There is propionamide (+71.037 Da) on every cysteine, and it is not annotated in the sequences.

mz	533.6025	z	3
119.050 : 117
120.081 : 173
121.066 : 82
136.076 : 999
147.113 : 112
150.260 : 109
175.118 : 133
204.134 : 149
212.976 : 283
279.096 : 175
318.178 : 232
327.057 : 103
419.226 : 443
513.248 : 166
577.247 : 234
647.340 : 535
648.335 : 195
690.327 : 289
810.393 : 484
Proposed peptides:
- GAM[Oxidation]GIMLVYDITNGK | 0.50
- GAMGIM[Oxidation]LVYDITNGK | 0.50
Neutral mass: 1597.786 Da
Peak annotations, assuming the first:
| m/z | ion |
|---|---|
| 136.076 | Imm-Y |
| 647.340 | y6 |
| 810.393 | y7 |
| 419.226 | y4 |
| 690.327 | b7 |
| 577.247 | b6 |
| 318.178 | y3 |
| 279.096 | internal-YD |
| 513.248 | b6-64 |
| 204.134 | y2 |
| 147.113 | y1 |

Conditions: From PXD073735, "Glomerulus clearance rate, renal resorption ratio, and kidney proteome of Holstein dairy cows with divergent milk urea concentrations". Material from Bos taurus was analysed. Recorded for this sample: strain: German Holstein; material: kidney cortex and medulla; medium: total mixed ration, 15% crude protein. Digestion enzyme: trypsin. The data come from Q Exactive HF.